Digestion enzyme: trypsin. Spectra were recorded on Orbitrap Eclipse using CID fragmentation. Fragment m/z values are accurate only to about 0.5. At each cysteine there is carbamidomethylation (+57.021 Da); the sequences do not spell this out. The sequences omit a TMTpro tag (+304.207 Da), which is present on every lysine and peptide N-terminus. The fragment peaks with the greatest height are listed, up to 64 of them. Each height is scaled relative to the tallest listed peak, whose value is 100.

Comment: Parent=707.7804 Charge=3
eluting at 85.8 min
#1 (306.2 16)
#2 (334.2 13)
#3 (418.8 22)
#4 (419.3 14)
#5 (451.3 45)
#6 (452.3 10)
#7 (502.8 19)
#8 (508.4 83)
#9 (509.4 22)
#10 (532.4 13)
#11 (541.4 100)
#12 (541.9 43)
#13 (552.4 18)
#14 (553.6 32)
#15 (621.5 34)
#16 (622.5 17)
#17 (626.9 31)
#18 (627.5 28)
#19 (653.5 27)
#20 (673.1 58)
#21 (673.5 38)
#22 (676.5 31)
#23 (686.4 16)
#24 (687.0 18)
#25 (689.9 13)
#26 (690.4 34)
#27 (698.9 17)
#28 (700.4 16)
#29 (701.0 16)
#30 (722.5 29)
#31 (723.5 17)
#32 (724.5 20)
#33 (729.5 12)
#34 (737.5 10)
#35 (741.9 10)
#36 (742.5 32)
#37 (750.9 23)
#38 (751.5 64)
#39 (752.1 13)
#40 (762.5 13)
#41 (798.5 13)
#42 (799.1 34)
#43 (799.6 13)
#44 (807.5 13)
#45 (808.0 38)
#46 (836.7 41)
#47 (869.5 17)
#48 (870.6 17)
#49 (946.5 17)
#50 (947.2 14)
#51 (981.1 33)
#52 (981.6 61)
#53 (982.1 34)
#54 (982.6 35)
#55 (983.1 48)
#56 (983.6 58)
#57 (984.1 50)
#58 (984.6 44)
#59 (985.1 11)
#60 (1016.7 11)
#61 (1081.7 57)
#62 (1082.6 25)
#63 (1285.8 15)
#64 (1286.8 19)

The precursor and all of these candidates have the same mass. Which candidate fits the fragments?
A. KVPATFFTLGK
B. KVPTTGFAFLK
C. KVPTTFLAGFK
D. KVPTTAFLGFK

KVPATFFTLGK, option A. The matched b and y ions number 16 for A, 5 for B, 7 for C and 6 for D.

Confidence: confident
Assigned peaks:
m/z 451.3: y1
m/z 508.4: y2
m/z 621.5: y3
m/z 722.5: y4
m/z 869.5: y5
m/z 1016.7: y6
m/z 1285.8: y9
m/z 737.5: b1
m/z 836.7: b2
m/z 418.8: b2 2+
m/z 502.8: b4 2+
m/z 553.6: b5 2+
m/z 626.9: b6 2+
m/z 700.4: b7 2+
m/z 750.9: b8 2+
m/z 807.5: b9 2+
m/z 798.5: b9-H2O 2+
m/z 452.3: y1 iso1
m/z 509.4: y2 iso1
m/z 622.5: y3 iso1
m/z 723.5: y4 iso1